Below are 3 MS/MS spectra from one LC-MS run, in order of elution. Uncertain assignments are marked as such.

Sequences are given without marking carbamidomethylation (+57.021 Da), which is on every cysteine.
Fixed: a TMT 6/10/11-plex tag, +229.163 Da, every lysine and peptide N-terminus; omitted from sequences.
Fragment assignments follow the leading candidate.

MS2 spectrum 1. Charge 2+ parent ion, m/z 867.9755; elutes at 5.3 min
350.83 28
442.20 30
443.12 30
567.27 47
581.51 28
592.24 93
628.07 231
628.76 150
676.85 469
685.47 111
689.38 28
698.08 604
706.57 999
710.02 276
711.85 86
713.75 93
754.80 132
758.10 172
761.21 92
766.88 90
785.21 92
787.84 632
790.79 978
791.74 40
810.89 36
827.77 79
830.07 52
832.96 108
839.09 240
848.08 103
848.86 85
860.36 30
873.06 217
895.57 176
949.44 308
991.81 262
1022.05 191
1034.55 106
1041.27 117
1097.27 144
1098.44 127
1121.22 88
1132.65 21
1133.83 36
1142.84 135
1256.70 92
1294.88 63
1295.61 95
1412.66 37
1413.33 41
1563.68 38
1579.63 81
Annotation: no ion series assigned
Top candidate: unknown
Precursor neutral mass: 1733.936 Da

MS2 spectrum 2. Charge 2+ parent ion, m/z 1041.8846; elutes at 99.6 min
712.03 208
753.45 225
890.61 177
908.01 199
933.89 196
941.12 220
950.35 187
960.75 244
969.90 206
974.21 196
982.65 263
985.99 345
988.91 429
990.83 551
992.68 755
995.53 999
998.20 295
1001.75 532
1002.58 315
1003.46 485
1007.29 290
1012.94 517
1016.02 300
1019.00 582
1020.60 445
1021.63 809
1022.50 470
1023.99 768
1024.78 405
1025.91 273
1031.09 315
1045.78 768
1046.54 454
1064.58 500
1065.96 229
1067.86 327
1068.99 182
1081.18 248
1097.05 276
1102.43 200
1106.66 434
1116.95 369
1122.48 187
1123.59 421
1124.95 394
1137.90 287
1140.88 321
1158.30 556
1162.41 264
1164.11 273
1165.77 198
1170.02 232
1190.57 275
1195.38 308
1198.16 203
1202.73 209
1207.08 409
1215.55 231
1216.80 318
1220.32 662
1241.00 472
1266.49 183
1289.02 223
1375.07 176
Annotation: no ion series assigned
Top candidate: unknown
Precursor neutral mass: 2081.755 Da

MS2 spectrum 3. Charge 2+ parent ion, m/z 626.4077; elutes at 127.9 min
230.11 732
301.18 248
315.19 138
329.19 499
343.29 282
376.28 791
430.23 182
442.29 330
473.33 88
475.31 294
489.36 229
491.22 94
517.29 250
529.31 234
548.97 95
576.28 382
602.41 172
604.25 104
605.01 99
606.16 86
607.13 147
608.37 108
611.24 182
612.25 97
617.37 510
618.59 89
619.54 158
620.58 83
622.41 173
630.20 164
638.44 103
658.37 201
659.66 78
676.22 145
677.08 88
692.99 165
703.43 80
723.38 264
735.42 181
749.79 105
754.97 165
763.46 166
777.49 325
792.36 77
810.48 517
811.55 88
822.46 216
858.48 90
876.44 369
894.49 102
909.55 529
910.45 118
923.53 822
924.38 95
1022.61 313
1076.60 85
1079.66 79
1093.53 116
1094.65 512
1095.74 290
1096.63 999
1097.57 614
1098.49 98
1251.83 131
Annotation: 301.18 [a1]; 329.19 [b1]; 376.28 [y1]; 442.29 [b2]; 489.36 [y2]; 529.31 [b3]; 576.28 [y3]; 617.37 [p-H2O^2]; 658.37 [b4-H2O]; 723.38 [y4]; 735.42 [a5]; 763.46 [b5]; 792.36 [y5-H2O]; 810.48 [y5]; 811.55 [y5 13C]; 858.48 [b6-H2O]; 876.44 [b6]; 923.53 [y6]; 924.38 [y6 13C]
Top candidate: VLSFSLK
ID confidence: 90%
Could also be: none found
Calculated monoisotopic mass: 1250.8004 Da | Precursor neutral mass: 1250.801 Da

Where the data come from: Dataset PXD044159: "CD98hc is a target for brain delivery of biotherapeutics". The material is from Homo sapiens. Cleaved with trypsin. Spectra were recorded on Orbitrap Fusion using CID fragmentation. Expect fragment mass errors of up to 0.5 m/z.